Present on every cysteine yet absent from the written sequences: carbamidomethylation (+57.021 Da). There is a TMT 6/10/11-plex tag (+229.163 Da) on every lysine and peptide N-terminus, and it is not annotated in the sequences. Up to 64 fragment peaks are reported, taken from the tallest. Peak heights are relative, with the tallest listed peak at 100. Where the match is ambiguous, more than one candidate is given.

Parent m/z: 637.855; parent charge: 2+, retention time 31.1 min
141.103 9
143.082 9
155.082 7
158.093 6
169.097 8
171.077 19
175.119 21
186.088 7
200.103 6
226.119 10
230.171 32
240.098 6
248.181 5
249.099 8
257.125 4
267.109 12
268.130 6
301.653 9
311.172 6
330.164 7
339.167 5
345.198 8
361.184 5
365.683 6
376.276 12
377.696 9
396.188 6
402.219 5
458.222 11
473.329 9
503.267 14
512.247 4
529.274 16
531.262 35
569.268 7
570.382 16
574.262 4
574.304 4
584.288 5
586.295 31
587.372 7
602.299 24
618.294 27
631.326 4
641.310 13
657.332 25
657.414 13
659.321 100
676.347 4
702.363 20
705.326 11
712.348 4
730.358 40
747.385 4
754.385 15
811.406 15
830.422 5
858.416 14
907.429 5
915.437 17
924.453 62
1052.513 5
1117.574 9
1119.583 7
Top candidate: GSEDSPPK
Conf.: 0.90
Modified residues: only the fixed ones
Molecular formula: C49[13C]8H93N11[15N]2O19
Matched intensity: 16%
Cleavages seen: 5 of 7
Order not fixed by the main ion series: G1-E3
What each peak is: y_1 376.28 | y_2 473.33 | y_3 570.38 | y_4 657.41 | b_3 503.27 | b_4 618.29 | b_5 705.33 | cleaved tag 230.17

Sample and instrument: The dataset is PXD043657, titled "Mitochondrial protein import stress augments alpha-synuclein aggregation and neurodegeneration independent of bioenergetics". The sample was obtained from Mus musculus. Sample details: material: spinal cord, Triton X-100 insoluble fraction; extract: 0.5% Triton X-100 insoluble fraction. enzyme=trypsin. Note that the instrument was Orbitrap Fusion Lumos.